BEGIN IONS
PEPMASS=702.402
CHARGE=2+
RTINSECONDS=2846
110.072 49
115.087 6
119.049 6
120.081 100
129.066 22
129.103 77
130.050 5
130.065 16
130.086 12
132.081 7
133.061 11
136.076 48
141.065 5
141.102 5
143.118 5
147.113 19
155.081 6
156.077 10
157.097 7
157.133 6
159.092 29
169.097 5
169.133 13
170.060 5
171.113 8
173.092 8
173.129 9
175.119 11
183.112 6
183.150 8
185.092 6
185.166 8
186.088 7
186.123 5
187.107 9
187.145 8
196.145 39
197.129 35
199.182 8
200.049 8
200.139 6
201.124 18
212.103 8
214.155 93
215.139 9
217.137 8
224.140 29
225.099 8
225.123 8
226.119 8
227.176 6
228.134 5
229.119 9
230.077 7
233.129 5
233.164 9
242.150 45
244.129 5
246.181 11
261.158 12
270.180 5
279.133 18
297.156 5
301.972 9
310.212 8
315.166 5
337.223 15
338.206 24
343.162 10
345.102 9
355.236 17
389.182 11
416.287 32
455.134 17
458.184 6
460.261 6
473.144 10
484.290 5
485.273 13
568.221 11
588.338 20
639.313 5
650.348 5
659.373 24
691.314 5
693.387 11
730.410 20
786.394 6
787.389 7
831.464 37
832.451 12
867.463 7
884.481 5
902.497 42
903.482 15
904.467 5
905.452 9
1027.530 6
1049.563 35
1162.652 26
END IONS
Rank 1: QILFATAAGDGLVK
How sure: 0.99
Mods: none
Elemental formula: C64H106N16O19
Theoretical neutral mass: 1402.7820 Da
Intensity explained: 56%
Bonds covered: 10 of 13
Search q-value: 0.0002
Order not shown by the fragments: Q1-I2, G9-D10, G11-L12
Explained peaks: {"147.113": "y1", "246.181": "y2", "416.287": "y4", "588.338": "y6", "659.373": "y7", "730.410": "y8", "831.464": "y9", "902.497": "y10", "1049.563": "y11", "1162.652": "y12", "242.150": "b2", "355.236": "b3", "129.103": "y1-H2O", "130.086": "y1-NH3", "884.481": "y10-H2O", "224.140": "b2-H2O", "225.123": "b2-NH3", "337.223": "b3-H2O", "338.206": "b3-NH3", "484.290": "b4-H2O", "485.273": "b4-NH3", "1027.530": "b11-H2O", "214.155": "a2", "129.066": "int(AG)", "143.118": "int(GL-CO)", "155.081": "int(AT-H2O)", "171.113": "int(GL)", "173.092": "int(AT)", "199.182": "int(IL-CO)", "226.119": "int(ATA-H2O)", "227.176": "int(IL)", "230.077": "int(GDG)", "233.164": "int(LF-CO)", "244.129": "int(ATA)", "261.158": "int(LF)", "270.180": "int(GLV)", "315.166": "int(ATAA)", "343.162": "int(GDGL)", "120.081": "immonium F"}

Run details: Digestion enzyme: trypsin. Fragmentation: HCD; instrument: Q Exactive.